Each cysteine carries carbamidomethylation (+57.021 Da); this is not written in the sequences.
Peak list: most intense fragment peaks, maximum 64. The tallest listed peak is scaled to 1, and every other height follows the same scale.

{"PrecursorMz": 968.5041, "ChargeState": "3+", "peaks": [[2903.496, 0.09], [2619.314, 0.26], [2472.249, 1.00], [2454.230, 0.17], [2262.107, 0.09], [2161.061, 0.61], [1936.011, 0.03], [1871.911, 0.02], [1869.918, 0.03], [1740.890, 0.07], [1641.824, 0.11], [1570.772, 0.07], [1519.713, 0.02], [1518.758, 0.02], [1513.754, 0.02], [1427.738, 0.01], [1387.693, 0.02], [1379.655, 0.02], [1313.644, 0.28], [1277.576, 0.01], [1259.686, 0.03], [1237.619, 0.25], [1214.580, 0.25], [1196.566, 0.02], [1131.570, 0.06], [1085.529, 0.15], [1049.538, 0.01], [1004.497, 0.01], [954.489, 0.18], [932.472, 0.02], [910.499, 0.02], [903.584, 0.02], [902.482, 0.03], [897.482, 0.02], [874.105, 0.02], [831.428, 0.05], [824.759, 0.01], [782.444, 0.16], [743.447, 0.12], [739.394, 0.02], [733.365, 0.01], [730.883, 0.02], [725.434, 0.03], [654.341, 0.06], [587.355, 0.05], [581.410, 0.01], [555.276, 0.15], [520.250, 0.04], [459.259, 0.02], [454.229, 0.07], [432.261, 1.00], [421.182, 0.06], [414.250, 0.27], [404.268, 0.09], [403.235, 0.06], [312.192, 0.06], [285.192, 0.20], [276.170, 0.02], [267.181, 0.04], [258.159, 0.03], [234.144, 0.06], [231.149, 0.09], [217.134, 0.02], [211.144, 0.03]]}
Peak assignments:
ion	m/z
y2 +SK	234.14
y4 +GY	454.23
y5 +T	555.28
y6 +V	654.34
y7 +K	782.44
y9 +GD	954.49
y10 +M	1085.53
y11 +E	1214.58
y12 +V	1313.64
y14 +SI	1513.75
y15 +G	1570.77
y16 +A	1641.82
y17 +V	1740.89
y18 +E	1869.92
y21 +PGH	2161.06
y22 +T	2262.11
y22^2	1131.57
y24 +PL	2472.25
y25 +F	2619.31
b3 +GVK	285.19
b4 +F	432.26
b7 +PLT	743.45
b15^2	739.39
y11-H2O	1196.57
y24-H2O	2454.23
b3-H2O	267.18
b4-H2O	414.25
b7-H2O	725.43
b15-NH3^2	730.88
a4	404.27
prec	2903.50
PL internal	211.14
KF internal	276.17
PLT internal	312.19
PGHE internal	421.18
FPLT internal	459.26
PGHEV internal	520.25
Top hit: GVKFPLTPGHEVAGSIVEMGDKVTGYSK
P(correct): 0.99
PTMs: none
Mass error: +0.2 ppm
Explained intensity: 87%
Bond coverage: 19 of 27
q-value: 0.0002
From protein: NAD-dependent alcohol dehydrogenase (adh2, A0A060HK42)
Organism: Nitrososphaera viennensis
Residues whose order the peaks leave open: G1-K3, P5-L6, P8-H10, G20-D21, G25-Y26, S27-K28

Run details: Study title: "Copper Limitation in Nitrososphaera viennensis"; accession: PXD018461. Origin (species): Nitrososphaera viennensis EN76. Sample details: strain: EN76; material: cells; treatment: copper limitation (TETA chelator); time: 13 days; extract: TRIzol protein extract. Digestion enzyme: trypsin. Source instrument: Q Exactive Plus. Fragment m/z values are singly charged equivalents where a charge could be assigned, and as recorded otherwise.